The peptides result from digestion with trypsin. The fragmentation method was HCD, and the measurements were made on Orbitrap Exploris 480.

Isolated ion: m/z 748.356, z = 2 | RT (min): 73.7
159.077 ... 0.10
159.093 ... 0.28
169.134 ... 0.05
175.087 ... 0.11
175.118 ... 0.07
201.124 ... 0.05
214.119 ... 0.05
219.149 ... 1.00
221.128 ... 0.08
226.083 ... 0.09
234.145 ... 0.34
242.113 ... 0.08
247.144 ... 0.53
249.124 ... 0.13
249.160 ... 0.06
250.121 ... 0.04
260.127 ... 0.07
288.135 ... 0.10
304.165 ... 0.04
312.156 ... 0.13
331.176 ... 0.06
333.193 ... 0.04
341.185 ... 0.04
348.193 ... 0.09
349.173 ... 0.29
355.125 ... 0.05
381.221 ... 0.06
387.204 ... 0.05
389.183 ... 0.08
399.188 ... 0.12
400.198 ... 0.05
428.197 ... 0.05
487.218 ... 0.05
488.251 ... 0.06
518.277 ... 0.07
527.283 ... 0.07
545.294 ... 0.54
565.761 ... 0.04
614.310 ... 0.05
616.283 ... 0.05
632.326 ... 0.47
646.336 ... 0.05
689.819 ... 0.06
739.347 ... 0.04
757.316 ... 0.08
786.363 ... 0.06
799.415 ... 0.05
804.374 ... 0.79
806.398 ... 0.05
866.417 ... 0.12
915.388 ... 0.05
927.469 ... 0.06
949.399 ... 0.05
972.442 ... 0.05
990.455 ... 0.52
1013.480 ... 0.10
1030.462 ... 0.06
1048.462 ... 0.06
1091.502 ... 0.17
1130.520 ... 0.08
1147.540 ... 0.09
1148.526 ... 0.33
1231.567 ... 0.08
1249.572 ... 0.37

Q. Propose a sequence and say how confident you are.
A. VFTGTWGDSPVDSK - 99%

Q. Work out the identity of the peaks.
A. 219.15 (a2); 804.37 (y8); 545.29 (y5); 247.14 (b2); 990.46 (y9); 632.33 (y6); 1249.57 (y12); 234.15 (y2); 1148.53 (y11); 349.17 (y3); 159.09 (Imm-W); 1091.50 (y10); 249.12 (internal FT); 312.16 (internal PVD); 399.19 (internal DSPV); 288.14 (internal TW); 159.08 (internal TG); 348.19 (b3); 1147.54 (b11); 1130.52 (y11-H2O); 1231.57 (y12-H2O); 221.13 (internal FT-CO); 242.11 (internal TGT-H2O); 527.28 (y5-H2O); 260.13 (internal TGT); 488.25 (b5-H2O); 1030.46 (b10-H2O); 689.82 (y13-H2O++); 786.36 (y8-H2O); 614.31 (y6-H2O); 487.22 (y9-NH3++); 616.28 (y12-H2O++); 972.44 (y9-H2O); 387.20 (b4-H2O); 739.35 (precursor-H2O++); 565.76 (y11-H2O++)

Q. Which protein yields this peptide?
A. Vitellogenin (A0A8R2M827), residues 1218 to 1231.

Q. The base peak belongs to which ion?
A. Peak m/z 219.149 -> a2: the first 2 residues (VF), charge 1+, minus CO.

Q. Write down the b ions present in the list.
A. b2, b3 and b11.